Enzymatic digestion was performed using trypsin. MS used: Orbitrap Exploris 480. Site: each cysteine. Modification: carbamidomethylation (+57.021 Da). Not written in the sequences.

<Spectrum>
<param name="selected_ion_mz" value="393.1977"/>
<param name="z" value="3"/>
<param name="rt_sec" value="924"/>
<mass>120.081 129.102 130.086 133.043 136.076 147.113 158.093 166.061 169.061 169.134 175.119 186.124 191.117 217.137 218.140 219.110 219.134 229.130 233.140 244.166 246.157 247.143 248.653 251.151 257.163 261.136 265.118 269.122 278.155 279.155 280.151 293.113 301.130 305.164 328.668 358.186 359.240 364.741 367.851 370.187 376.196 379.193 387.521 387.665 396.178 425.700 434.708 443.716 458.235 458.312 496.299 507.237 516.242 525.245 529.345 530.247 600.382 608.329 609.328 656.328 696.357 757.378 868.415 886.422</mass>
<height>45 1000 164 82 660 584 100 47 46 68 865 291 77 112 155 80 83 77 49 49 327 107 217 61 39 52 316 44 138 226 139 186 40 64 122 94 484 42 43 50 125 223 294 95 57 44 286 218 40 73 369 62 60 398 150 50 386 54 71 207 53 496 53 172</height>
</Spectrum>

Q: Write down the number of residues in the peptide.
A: A total of 9 residues.

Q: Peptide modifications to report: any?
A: Negative.

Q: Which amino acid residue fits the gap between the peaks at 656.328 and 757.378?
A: The difference is 101.050, which corresponds to threonine (T), residue mass 101.048.

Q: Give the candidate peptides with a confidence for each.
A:
1) KYETCHLAR, probability 0.99

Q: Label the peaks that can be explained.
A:
y1: 175.119
imm(Y): 136.076
y6: 757.378
y3: 359.240
y8²⁺: 525.245
y4: 496.299
y2: 246.157
int(YE-CO): 265.118
p-NH3³⁺: 387.521
y7-H2O²⁺: 434.708
y6²⁺: 379.193
y7²⁺: 443.716
y4²⁺: 248.653
y5: 656.328
int(YE): 293.113
y7: 886.422
y5²⁺: 328.668
y1-NH3: 158.093
imm(C(cam)): 133.043
y2-NH3: 229.130
int(HL): 251.151
y8-H2O²⁺: 516.242
y7-H2O: 868.415
y6-H2O²⁺: 370.187

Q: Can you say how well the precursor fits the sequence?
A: The expected m/z is 393.1976, making the error +0.2 ppm.